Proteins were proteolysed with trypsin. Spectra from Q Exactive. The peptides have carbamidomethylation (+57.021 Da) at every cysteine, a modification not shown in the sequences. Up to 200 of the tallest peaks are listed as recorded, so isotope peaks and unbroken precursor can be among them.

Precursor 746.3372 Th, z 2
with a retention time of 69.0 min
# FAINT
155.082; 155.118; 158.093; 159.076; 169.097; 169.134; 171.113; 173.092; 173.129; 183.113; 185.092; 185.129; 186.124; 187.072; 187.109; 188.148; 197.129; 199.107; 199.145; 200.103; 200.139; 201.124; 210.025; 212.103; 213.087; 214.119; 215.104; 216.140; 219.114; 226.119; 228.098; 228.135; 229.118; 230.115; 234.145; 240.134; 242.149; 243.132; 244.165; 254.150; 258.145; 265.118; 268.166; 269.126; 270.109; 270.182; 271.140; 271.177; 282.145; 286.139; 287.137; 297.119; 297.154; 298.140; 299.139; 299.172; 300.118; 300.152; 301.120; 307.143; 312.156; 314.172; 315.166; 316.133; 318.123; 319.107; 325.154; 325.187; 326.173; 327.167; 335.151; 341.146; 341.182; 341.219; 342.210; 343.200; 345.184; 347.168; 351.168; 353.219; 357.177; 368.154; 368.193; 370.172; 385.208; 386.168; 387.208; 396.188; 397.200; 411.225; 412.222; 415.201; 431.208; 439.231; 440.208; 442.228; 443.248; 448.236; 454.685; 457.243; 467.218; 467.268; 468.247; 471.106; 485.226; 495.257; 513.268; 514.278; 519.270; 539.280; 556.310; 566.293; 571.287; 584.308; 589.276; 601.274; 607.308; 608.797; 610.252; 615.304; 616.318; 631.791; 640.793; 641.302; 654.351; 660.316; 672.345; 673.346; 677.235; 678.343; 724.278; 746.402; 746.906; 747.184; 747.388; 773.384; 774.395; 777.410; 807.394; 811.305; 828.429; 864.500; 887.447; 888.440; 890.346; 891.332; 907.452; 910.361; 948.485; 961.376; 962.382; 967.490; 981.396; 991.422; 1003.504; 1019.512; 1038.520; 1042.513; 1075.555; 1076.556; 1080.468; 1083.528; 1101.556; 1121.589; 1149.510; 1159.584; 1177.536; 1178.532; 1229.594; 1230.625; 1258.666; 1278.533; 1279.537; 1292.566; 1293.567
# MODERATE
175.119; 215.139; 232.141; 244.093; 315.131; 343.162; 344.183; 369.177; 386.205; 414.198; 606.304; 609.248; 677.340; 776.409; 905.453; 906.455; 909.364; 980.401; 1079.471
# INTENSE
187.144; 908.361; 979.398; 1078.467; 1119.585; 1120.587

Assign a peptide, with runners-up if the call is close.
AGADVVAPSDMMDGR (99%)

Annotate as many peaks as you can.
* 175.119 = y1
* 232.141 = y2
* 347.168 = y3
* 609.248 = y5
* 724.278 = y6
* 811.305 = y7
* 908.361 = y8
* 454.685 = y8²⁺
* 979.398 = y9
* 1078.467 = y10
* 1177.536 = y11
* 589.276 = y11²⁺
* 1292.566 = y12
* 200.103 = b3
* 315.131 = b4
* 414.198 = b5
* 513.268 = b6
* 584.308 = b7
* 158.093 = y1-NH3
* 890.346 = y8-H2O
* 891.332 = y8-NH3
* 297.119 = b4-H2O
* 396.188 = b5-H2O
* 495.257 = b6-H2O
* 566.293 = b7-H2O
* 287.137 = a4
* 386.205 = a5
* 556.310 = a7
* 159.076 = internal AD-CO
* 169.097 = internal AP
* 171.113 = internal VA
* 185.092 = internal PS
* 187.072 = internal AD
* 187.109 = internal DV-CO
* 199.145 = internal VV
* 215.104 = internal DV
* 244.093 = internal GAD
* 268.166 = internal VAP
* 270.182 = internal VVA
* 286.139 = internal ADV
* 300.118 = internal PSD
* 314.172 = internal DVV
* 343.162 = internal GADV
* 385.208 = internal ADVV
* 301.120 = internal PSD 13C
* 316.133 = b4 13C
* 387.208 = a5 13C
* 415.201 = b5 13C
* 610.252 = y5 13C
* 909.364 = y8 13C
* 910.361 = y8 13C2
* 980.401 = y9 13C
* 981.396 = y9 13C2
* 1079.471 = y10 13C
* 1080.468 = y10 13C2
* 1178.532 = y11 13C
* 1293.567 = y12 13C

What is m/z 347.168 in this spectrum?
m/z: 347.168 | Ion: y3 | Description: the last 3 residues (DGR), charge 1+